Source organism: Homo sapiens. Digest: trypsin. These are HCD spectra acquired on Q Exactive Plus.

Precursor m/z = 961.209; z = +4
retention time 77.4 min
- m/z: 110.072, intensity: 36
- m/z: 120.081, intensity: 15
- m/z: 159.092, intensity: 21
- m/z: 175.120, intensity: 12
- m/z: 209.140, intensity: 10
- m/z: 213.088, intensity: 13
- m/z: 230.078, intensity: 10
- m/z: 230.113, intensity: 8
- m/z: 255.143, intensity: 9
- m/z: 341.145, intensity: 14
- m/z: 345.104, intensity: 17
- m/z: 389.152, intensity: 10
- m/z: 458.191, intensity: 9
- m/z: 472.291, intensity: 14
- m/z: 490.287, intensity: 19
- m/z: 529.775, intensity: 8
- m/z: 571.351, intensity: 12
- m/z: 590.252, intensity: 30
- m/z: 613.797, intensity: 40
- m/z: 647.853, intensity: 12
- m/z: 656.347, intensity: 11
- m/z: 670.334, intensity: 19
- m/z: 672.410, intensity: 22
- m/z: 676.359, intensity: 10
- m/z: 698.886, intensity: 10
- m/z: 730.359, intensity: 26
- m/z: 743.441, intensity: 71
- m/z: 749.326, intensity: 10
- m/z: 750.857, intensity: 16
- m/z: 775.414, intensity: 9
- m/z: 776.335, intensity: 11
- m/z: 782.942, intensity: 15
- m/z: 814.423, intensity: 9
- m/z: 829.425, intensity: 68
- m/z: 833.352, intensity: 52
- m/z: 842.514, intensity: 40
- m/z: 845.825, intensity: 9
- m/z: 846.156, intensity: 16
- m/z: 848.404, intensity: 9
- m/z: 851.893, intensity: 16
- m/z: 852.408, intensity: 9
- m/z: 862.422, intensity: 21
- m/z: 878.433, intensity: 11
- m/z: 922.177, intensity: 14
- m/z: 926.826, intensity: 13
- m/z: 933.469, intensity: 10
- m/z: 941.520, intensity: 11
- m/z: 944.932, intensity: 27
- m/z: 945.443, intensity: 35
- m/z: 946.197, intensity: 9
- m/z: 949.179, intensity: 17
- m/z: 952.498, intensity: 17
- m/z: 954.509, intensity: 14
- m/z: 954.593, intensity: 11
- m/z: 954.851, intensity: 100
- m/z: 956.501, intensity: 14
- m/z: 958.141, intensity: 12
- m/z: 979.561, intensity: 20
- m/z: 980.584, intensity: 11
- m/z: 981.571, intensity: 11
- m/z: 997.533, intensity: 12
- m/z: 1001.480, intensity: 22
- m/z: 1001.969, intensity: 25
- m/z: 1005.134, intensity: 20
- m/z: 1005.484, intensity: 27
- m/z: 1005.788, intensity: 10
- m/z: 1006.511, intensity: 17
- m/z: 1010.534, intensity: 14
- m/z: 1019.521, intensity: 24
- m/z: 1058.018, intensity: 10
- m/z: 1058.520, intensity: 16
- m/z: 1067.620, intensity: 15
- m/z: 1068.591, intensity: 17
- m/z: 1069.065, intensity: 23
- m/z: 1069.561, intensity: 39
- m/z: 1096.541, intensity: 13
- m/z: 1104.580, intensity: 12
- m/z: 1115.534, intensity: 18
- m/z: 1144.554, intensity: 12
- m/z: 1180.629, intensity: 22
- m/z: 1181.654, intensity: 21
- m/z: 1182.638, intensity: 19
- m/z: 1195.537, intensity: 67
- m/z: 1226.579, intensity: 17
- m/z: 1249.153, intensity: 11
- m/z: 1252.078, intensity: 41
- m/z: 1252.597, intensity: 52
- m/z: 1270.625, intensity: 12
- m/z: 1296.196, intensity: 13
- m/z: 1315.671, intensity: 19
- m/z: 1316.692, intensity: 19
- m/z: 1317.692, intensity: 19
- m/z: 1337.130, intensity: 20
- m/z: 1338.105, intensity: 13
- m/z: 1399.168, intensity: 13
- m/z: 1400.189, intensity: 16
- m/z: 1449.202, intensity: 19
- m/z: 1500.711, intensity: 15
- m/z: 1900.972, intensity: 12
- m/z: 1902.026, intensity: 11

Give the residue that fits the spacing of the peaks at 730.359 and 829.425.
That is a gap of 99.066, so it matches valine (V) (residue mass 99.068).

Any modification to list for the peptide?
Yes, namely oxidation on M2 and carbamidomethylation on C14.

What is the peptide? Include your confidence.
IM[Oxidation]RPTDVPDQGLLC[Carbamidomethyl]DLLWSDPDKDVLGWGENDR (99%)

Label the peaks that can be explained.
159.092: immonium W, 175.120: y1, 341.145: PDQ internal, 389.152: LC[Carbamidomethyl]D internal, 590.252: y5, 613.797: b11^2, 670.334: b12^2, 730.359: b6, 750.857: y13^2, 776.335: y6, 829.425: b7, 833.352: y7, 851.893: y15^2, 944.932: y16^2, 1001.480: y17^2, 1005.134: y26^3, 1058.018: y18^2, 1058.520: y18^2 isotope, 1115.534: y19^2, 1195.537: y20^2, 1226.579: b11, 1252.078: y21^2, 1270.625: y11-H2O, 1337.130: y23^2, 1399.168: b24^2, 1500.711: y13

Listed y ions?
y1, y5, y6, y7, y13, y15, y16, y17, y18, y19, y20, y21, y23 and y26.

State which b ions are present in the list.
b6, b7, b11, b12 and b24.